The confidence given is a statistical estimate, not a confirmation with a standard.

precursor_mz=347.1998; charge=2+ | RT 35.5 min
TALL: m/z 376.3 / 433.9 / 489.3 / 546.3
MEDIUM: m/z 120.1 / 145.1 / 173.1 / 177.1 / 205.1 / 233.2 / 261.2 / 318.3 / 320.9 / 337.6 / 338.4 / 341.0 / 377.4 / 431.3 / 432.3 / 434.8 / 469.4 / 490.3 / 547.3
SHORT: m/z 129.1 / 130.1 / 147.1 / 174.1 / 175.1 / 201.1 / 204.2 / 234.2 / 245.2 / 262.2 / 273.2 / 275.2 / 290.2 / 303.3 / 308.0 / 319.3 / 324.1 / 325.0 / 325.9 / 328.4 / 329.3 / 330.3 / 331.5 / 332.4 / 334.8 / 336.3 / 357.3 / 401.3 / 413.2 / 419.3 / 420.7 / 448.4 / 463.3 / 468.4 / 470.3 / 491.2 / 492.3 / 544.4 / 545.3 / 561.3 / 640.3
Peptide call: FGITAGK 0.99
Modifications: none; Chemical formula: C32H52N8O9; Calculated mass: 692.3857 Da; Explained intensity: 31%; Cleavages seen: 6 of 6; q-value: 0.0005; Measured neutral mass: 692.385 Da
Peak identities: y_1-18 at 129.1; y_1 at 147.1; a_2 at 177.1; y_2 at 204.2; b_2 at 205.1; y_3 at 275.2; b_3 at 318.3; prec-18(2+) at 338.4; y_4 at 376.3; b_4-18 at 401.3; y_5 at 489.3; y_6 at 546.3

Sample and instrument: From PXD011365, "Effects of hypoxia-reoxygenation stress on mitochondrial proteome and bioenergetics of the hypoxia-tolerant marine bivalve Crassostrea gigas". In terms of species, the sample is from Magallana gigas. Conditions of this sample: material: gill mitochondria; extract: phosphoprotein-enriched mitochondrial proteins. Proteolytic enzyme: trypsin. Fragmentation was carried out by CID. Low-resolution MS/MS; allow 0.5 m/z on fragment masses.